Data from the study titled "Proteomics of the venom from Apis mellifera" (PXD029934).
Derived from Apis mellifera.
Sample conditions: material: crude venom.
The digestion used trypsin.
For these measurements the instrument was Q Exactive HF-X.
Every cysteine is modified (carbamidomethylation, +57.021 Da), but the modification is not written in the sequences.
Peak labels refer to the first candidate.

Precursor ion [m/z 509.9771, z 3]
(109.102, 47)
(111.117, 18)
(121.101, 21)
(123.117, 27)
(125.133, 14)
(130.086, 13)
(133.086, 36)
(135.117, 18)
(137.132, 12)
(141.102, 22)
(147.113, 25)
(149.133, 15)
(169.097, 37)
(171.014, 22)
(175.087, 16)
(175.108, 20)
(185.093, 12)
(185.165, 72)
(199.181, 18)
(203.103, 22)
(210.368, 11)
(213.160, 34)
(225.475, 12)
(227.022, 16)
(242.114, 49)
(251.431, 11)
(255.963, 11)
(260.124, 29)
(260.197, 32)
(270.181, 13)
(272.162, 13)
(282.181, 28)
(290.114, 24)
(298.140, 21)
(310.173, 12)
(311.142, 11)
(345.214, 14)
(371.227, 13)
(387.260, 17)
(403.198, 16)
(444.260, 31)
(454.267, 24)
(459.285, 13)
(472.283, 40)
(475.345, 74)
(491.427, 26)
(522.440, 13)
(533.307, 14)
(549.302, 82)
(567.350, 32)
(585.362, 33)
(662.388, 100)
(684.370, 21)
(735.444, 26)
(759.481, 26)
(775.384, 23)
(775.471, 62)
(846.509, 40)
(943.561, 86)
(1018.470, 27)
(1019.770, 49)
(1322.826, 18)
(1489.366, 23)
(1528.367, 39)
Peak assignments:
- y1, 147.113
- y2, 260.197
- y4, 549.302
- y5, 662.388
- y6, 775.471
- y7, 846.509
- y8, 943.561
- b2, 213.160
- b6, 585.362
- y1-NH3, 130.086
- y3-H2O, 444.260
- b5-H2O, 454.267
- b6-H2O, 567.350
- b8-H2O, 735.444
- a2, 185.165
- int(TTG-H2O), 242.114
- int(TTG), 260.124
- int(TGL), 272.162
- int(LPA), 282.181
- int(ISW[Oxidation]), 403.198
- int(PALISW[Oxidation]), 684.370
Candidate: VLTTGLPALISW[Oxidation]IK 75%; alternatively other 25%
Neutral mass: 1526.909 Da